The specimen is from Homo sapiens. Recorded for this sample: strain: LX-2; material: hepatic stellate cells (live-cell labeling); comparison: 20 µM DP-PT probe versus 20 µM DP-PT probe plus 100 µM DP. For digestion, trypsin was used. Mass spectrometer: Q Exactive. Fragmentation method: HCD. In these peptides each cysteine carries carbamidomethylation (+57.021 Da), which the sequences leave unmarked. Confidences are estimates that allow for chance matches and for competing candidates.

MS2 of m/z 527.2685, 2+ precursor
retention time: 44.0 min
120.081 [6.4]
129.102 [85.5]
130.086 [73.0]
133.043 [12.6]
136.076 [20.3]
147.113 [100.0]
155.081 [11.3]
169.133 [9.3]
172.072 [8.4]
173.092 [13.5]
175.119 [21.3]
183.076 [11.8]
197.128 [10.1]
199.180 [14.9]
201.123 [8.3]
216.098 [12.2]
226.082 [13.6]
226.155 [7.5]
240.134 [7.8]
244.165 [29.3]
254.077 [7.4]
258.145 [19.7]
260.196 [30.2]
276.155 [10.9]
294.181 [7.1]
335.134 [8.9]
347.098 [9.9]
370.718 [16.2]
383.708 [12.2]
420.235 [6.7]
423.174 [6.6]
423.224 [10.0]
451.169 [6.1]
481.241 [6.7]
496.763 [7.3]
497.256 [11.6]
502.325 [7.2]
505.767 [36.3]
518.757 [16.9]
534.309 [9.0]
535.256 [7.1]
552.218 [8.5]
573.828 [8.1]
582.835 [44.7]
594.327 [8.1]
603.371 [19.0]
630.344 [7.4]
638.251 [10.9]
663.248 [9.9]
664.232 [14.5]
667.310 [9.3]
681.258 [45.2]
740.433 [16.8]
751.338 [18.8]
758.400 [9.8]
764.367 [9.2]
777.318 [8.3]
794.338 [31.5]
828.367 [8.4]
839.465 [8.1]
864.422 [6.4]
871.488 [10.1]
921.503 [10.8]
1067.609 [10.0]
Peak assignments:
129.102 y(1)-18
130.086 y(1)-17
136.076 imm Y
147.113 y(1)
260.196 y(2)
423.174 b(3)
502.325 y(4)
518.757 precursor-17(2+)
552.218 b(4)
663.248 b(5)-18
664.232 b(5)-17
681.258 b(5)
777.318 b(6)-17
794.338 b(6)
Matches:
1. QYMEEIIK (prob. 98%)
Formula: C47H76N10O15S; Source protein: Axonemal dynein light chain domain-containing protein 1 (AXDND1, Q5T1B0); Protein positions: 575-582; Protein's organism: Homo sapiens